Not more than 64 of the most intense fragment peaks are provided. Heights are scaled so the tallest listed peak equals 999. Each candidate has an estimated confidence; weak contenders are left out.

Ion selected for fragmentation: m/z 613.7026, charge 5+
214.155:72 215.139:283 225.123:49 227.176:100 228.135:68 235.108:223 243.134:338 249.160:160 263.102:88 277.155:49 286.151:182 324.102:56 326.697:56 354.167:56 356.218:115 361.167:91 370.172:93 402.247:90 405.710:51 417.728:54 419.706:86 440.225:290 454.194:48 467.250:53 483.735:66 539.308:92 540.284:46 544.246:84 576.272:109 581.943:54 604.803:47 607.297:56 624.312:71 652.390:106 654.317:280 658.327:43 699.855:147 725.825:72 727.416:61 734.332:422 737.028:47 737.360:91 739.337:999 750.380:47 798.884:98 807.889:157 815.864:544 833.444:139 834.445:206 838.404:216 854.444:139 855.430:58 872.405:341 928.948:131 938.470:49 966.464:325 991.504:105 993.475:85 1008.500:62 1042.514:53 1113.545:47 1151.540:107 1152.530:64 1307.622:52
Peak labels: 215.139 -> internal-IE-CO, 225.123 -> internal-IE-H2O, 227.176 -> internal-IL, 228.135 -> internal-VQ, 243.134 -> internal-IE, 249.160 -> internal-LY-CO, 277.155 -> internal-LY, 286.151 -> b2, 324.102 -> internal-YC(+57.02), 326.697 -> y5(2+), 356.218 -> internal-IEI, 361.167 -> b7-H2O(2+), 370.172 -> b7(2+), 402.247 -> y3, 419.706 -> b8(2+), 440.225 -> b4, 454.194 -> internal-PGPSD, 483.735 -> b9(2+), 539.308 -> y4, 544.246 -> y13(3+), 576.272 -> y9(2+), 581.943 -> y14(3+), 604.803 -> b11(2+), 624.312 -> b6, 652.390 -> y5, 654.317 -> y11(2+), 725.825 -> y12-NH3(2+), 734.332 -> y12(2+), 739.337 -> b7, 815.864 -> y13(2+), 838.404 -> b8, 854.444 -> y7, 872.405 -> y14(2+), 928.948 -> y15(2+), 938.470 -> a9, 966.464 -> b9, 991.504 -> y8, 993.475 -> y16(2+), 1151.540 -> y9, 1307.622 -> y11
Proposed peptide: REPGPSDVQIEILYC(+57.02)GVC(+57.02)HSDLHQVR, 99%
Monoisotopic mass: 3063.4655 Da
Error: +3.6 ppm
Backbone bonds with an ion: 18 of 25
Measured neutral mass: 3063.477 Da
Residues the ladder does not order: R1-E2, P3-G4, P5-S6, G16-V17, S20-D21, Q24-R26

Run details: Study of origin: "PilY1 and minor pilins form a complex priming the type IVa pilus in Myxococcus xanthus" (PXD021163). The biological source of the sample is Myxococcus xanthus DK 1622. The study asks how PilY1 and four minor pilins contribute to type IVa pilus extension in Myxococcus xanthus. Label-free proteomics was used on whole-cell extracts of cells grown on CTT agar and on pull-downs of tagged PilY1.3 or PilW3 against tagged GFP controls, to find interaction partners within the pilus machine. Conditions of this sample: strain: DK1622 derivative. Protein cleavage by trypsin. Instrument = Q Exactive.